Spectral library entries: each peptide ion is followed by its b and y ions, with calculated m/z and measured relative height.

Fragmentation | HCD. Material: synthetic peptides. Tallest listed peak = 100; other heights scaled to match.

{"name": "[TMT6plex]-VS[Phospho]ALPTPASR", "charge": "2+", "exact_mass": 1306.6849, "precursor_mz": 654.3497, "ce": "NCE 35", "peak_list": [[628.341,100,"y6"],[329.239,71,"b1"],[175.119,62,"y1"],[680.358,42,"b4"],[812.462,41,"y8"],[430.241,36,"y4"],[741.425,23,"y7"],[496.237,13,"b2"],[567.274,12,"b3"],[262.151,8,"y2"],[531.289,5,"y5"],[878.459,5,"b6"],[777.411,2,"b5"],[979.461,2,"y9"],[1046.548,2,"b8"],[1133.581,2,"b9"]]}

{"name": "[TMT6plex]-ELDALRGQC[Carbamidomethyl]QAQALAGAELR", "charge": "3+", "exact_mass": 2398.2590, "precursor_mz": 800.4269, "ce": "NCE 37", "peak_list": [[288.203,100,"y2"],[175.119,61,"y1"],[587.324,55,"b3"],[835.928,45,"b13++"],[906.979,44,"y17++"],[359.213,28,"b1"],[616.341,24,"y6"],[658.361,23,"b4"],[892.470,22,"b14++"],[928.521,22,"y9"],[729.425,18,"y7"],[545.304,17,"y5"],[700.861,17,"b10++"],[736.380,16,"b11++"],[771.445,16,"b5"],[956.499,16,"b16++"],[999.558,14,"y10"],[1056.539,14,"b18++"],[927.988,13,"b15++"],[1021.034,13,"y19++"],[464.277,12,"b6++"],[472.297,10,"b2"],[992.018,9,"b17++"],[1113.081,8,"b19++"],[964.492,7,"y18++"],[636.832,6,"b9++"],[1127.617,6,"y11"],[417.246,5,"y3"],[556.817,5,"b8++"],[492.787,4,"b7++"],[1287.647,4,"y12"],[1472.727,4,"y14"],[488.283,3,"y4"],[814.918,3,"y15++"],[871.460,2,"y16++"],[927.546,2,"b6"],[984.568,1,"b7"]]}

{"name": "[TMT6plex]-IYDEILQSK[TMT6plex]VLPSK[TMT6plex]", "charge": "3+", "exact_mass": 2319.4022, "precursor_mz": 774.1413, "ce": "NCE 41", "peak_list": [[560.361,100,"y3"],[621.345,48,"b3"],[343.254,46,"b1"],[750.387,42,"b4"],[376.276,40,"y1"],[673.445,36,"y4"],[863.471,32,"b5"],[774.956,24,"b9++"],[976.555,19,"b6"],[824.490,15,"b10++"],[463.308,12,"y2"],[772.513,12,"y5"],[1104.614,12,"b7"],[506.318,10,"b2"],[881.032,7,"b11++"],[608.905,6,"y7++"],[729.476,6,"y9++"],[1191.646,6,"b8"],[672.934,5,"y8++"],[565.389,4,"y6++"],[989.585,4,"y13++"],[786.018,3,"y10++"],[850.540,3,"y11++"],[1216.803,3,"y7"],[908.053,1,"y12++"]]}

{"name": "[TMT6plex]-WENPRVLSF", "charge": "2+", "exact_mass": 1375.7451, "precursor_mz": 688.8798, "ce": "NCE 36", "peak_list": [[659.335,100,"b3"],[456.748,43,"b5++"],[545.292,42,"b2"],[718.425,39,"y6"],[832.468,35,"y7"],[961.510,34,"y8"],[606.340,21,"b8++"],[253.118,20,"y2"],[416.250,20,"b1"],[166.086,15,"y1"],[562.824,12,"b7++"],[506.282,10,"b6++"],[621.372,5,"y5"],[756.388,5,"b4"],[1011.557,3,"b6"]]}

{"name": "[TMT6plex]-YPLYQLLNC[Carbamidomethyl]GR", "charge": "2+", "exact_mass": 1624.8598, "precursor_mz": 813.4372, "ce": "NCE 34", "peak_list": [[393.234,100,"b1"],[1233.641,62,"y10"],[603.370,10,"b3"],[617.324,9,"y10++"],[894.492,9,"b5"],[860.441,8,"y7"],[766.434,7,"b4"],[1023.504,7,"y8"],[175.119,6,"y1"],[619.298,6,"y5"],[1007.576,6,"b6"],[506.214,5,"y4"],[732.382,5,"y6"],[232.140,3,"y2"],[392.171,3,"y3"],[490.286,3,"b2"],[1120.660,3,"b7"],[1136.588,3,"y9"],[1451.755,2,"b10"]]}

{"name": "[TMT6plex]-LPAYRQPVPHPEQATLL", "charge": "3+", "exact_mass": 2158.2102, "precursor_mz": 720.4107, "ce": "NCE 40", "peak_list": [[694.904,100,"b10++"],[577.848,71,"b8++"],[343.254,46,"b1"],[479.787,28,"b6++"],[626.374,26,"b9++"],[415.758,14,"b5++"],[807.951,10,"b12++"],[1154.688,10,"b8"],[511.344,8,"b3"],[528.314,8,"b7++"],[245.186,6,"y2"],[674.407,5,"b4"],[871.981,4,"b13++"],[830.509,3,"b5"],[1388.800,3,"b10"],[132.102,2,"y1"],[907.499,2,"b14++"],[958.567,2,"b6"],[908.484,1,"y8"],[1251.741,1,"b9"]]}

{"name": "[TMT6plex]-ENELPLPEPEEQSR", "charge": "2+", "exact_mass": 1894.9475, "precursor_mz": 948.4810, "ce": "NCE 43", "peak_list": [[602.298,100,"b3"],[473.256,47,"b2"],[359.213,45,"b1"],[745.348,43,"y6"],[715.382,34,"b4"],[175.119,29,"y1"],[390.210,23,"y3"],[519.252,22,"y4"],[971.443,13,"y8"],[1181.580,13,"y10"],[812.435,10,"b5"],[262.151,9,"y2"],[925.519,7,"b6"],[1294.664,3,"y11"],[648.295,2,"y5"],[1084.527,2,"y9"],[874.390,1,"y7"]]}

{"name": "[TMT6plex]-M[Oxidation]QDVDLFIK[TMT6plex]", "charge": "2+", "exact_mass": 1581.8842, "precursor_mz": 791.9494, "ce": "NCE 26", "peak_list": [[749.512,100,"y4"],[376.276,87,"y1"],[834.386,59,"b5"],[963.608,57,"y6"],[620.291,51,"b3"],[489.360,33,"y2"],[636.428,25,"y3"],[864.539,24,"y5"],[377.206,23,"b1"],[1207.623,20,"b8"],[1206.693,16,"y8"],[1094.539,15,"b7"],[719.360,13,"b4"],[947.471,13,"b6"],[1078.635,12,"y7"],[505.264,10,"b2"]]}

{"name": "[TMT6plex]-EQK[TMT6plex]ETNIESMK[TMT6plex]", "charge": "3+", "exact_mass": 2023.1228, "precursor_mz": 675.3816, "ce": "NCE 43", "peak_list": [[594.835,100,"b6++"],[376.276,80,"y1"],[594.348,72,"y3"],[487.290,58,"b4++"],[359.213,53,"b1"],[723.391,50,"y4"],[715.898,33,"b8++"],[537.813,30,"b5++"],[507.316,28,"y2"],[836.475,17,"y5"],[422.768,15,"b3++"],[651.377,15,"b7++"],[1051.566,14,"y7"],[1188.662,11,"b6"],[950.518,10,"y6"],[759.414,8,"b9++"],[824.934,6,"b10++"],[973.572,6,"b4"],[1180.608,6,"y8"],[769.437,5,"y9++"],[844.529,5,"b3"],[833.466,4,"y10++"]]}

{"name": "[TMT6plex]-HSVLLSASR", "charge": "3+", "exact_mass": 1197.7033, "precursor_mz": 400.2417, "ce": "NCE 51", "peak_list": [[367.229,100,"b1"],[454.261,75,"b2"],[175.119,49,"y1"],[420.220,35,"y4"],[184.118,34,"b1++"],[533.304,16,"y5"],[227.634,11,"b2++"],[553.330,11,"b3"],[333.188,10,"y3"],[262.151,8,"y2"],[646.388,4,"y6"]]}

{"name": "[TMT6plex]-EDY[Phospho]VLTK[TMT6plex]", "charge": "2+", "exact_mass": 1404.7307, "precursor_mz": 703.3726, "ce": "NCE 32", "peak_list": [[474.240,100,"b2"],[376.276,66,"y1"],[359.213,52,"b1"],[477.323,52,"y2"],[932.506,48,"y5"],[590.407,38,"y3"],[816.338,36,"b4"],[929.422,33,"b5"],[717.269,28,"b3"],[1047.532,27,"y6"],[689.476,19,"y4"],[1030.470,15,"b6"]]}

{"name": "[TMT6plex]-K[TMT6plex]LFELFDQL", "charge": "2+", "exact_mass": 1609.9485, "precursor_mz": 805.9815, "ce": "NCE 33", "peak_list": [[676.405,100,"b7++"],[740.434,34,"b8++"],[545.357,24,"b5++"],[488.815,21,"b4++"],[618.891,21,"b6++"],[976.623,7,"b4"],[1351.803,7,"b7"],[1089.707,6,"b5"],[260.160,4,"y2"],[587.428,4,"b1"],[1236.776,4,"b6"],[847.581,3,"b3"],[375.187,2,"y3"],[522.256,2,"y4"],[700.512,2,"b2"]]}

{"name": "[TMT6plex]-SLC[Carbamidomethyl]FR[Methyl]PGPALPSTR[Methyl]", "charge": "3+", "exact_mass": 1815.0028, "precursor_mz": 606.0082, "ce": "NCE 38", "peak_list": [[909.515,100,"y9"],[189.135,95,"y1"],[671.879,66,"b10++"],[474.267,59,"y4"],[590.317,46,"b3"],[615.337,46,"b9++"],[658.388,46,"y6"],[755.441,34,"y7"],[587.351,33,"y5"],[812.462,30,"y8"],[763.921,29,"b12++"],[750.411,26,"y13++"],[430.286,23,"b2"],[454.255,23,"b5++"],[737.385,23,"b4"],[455.261,20,"y9++"],[317.202,17,"b1"],[814.445,17,"b13++"],[378.224,16,"y7++"],[531.292,16,"b7++"],[613.854,10,"y11++"],[693.869,8,"y12++"],[720.405,6,"b11++"],[237.637,3,"y4++"]]}